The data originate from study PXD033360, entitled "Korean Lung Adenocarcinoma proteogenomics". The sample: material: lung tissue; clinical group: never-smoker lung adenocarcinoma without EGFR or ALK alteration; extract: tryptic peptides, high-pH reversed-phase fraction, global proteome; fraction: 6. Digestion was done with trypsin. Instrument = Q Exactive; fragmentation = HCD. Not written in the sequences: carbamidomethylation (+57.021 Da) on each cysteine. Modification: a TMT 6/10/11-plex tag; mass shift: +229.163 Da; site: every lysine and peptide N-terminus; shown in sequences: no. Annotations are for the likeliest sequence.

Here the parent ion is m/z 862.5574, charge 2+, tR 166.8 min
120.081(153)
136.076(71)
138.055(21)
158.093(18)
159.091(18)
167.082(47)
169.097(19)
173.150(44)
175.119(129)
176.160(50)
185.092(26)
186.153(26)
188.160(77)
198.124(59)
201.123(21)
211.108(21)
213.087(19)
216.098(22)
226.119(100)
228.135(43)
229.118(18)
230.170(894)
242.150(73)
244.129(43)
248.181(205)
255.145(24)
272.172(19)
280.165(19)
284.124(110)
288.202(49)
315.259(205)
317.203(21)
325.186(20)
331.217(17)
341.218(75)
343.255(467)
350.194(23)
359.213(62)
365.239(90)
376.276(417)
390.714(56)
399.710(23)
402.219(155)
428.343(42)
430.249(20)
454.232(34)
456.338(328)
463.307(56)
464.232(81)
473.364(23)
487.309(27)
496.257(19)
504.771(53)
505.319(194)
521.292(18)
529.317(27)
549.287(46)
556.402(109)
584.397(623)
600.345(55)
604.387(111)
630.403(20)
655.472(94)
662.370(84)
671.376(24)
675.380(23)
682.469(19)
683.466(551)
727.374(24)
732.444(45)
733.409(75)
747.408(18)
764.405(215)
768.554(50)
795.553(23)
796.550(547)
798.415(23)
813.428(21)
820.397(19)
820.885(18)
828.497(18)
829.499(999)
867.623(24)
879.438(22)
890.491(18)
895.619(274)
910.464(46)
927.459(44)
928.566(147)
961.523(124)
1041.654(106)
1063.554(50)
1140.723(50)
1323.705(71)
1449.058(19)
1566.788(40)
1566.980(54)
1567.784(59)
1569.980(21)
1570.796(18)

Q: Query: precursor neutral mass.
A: It is 1723.100 Da, since (m/z − 1.00728) × 2 gives that value.

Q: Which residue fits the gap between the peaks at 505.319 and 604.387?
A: For a gap of 99.068, the match is valine (V), with residue mass 99.068.

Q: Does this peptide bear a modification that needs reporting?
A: No, none.

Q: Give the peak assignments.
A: 198.124 (int(PQ-CO)) | 201.123 (int(VE-CO)) | 211.108 (int(VE-H2O)) | 226.119 (int(PQ)) | 228.135 (int(QV)) | 229.118 (int(VE)) | 230.170 (tag ion) | 242.150 (int(LQ)) | 315.259 (a1) | 325.186 (int(VPQ)) | 341.218 (int(LQV)) | 343.255 (b1) | 376.276 (y1) | 428.343 (a2) | 454.232 (int(PQVE)) | 456.338 (b2) | 487.309 (y2-H2O) | 505.319 (y2) | 556.402 (a3) | 584.397 (b3) | 604.387 (y3) | 655.472 (a4) | 683.466 (b4) | 732.444 (y4) | 768.554 (a5) | 796.550 (b5) | 829.499 (y5) | 867.623 (a6) | 895.619 (b6) | 928.566 (y6) | 1041.654 (y7) | 1140.723 (y8)

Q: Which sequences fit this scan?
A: LLQVLVPQVEK
Est. probability: 0.99